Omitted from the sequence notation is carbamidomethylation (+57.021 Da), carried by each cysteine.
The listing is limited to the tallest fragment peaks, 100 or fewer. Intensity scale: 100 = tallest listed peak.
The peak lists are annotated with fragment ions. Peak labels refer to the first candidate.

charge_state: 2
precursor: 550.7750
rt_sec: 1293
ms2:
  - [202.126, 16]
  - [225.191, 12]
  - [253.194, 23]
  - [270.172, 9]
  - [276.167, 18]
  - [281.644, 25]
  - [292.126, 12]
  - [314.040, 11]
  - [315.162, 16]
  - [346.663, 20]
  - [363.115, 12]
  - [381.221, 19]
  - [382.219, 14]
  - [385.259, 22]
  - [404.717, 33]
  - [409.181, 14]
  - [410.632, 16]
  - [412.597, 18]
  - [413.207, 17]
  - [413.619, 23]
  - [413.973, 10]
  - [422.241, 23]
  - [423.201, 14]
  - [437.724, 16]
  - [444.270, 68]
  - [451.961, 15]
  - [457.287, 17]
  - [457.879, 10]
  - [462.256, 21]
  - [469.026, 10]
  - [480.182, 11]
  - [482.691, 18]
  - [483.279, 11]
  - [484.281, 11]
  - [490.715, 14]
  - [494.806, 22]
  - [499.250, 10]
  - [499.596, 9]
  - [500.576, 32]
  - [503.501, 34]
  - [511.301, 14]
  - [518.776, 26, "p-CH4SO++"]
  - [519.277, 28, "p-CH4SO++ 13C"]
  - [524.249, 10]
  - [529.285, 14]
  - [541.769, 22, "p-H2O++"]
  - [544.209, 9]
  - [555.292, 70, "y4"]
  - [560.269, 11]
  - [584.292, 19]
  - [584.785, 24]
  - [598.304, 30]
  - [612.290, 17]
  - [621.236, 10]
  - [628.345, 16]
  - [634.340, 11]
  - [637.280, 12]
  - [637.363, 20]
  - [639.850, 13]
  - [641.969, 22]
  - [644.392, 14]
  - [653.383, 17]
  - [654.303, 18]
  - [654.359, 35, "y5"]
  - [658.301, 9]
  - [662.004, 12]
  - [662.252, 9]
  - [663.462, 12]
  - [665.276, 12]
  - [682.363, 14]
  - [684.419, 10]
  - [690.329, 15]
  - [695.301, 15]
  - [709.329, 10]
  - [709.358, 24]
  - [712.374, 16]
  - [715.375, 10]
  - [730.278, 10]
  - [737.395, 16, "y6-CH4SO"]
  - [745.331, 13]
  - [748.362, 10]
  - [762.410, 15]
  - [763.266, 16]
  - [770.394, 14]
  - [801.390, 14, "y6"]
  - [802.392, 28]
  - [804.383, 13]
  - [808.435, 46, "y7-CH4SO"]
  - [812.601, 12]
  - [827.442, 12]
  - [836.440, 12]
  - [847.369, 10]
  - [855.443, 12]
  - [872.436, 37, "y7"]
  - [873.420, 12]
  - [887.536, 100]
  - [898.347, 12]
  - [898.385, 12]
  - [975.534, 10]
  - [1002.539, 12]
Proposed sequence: DLAM(ox)VFNFK 90%
Mods: oxidation on M4; Formula: C51H77N11O14S; Calculated mass: 1099.5372 Da; Matched intensity: 16%; Backbone bonds with an ion: 4 of 8; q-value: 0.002; Protein's organism: Saccharomyces cerevisiae; Measured neutral mass: 1099.535 Da; Residues the ladder does not order: D1-L2, F6-K9

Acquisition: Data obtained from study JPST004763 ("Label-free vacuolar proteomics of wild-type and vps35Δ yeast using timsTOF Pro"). Species sampled: Saccharomyces cerevisiae. Vacuoles were isolated from wild-type and vps35 deletion Saccharomyces cerevisiae grown to stationary phase and analysed by label-free proteomics. The aim was to identify retromer cargoes that accumulate in vacuoles when the retromer subunit Vps35 is missing. Experimental condition: strain: BY4741; material: isolated vacuoles; genotype: vps35 deletion; time: stationary phase. Proteins were cut into peptides with trypsin. Instrument of acquisition: timsTOF Pro.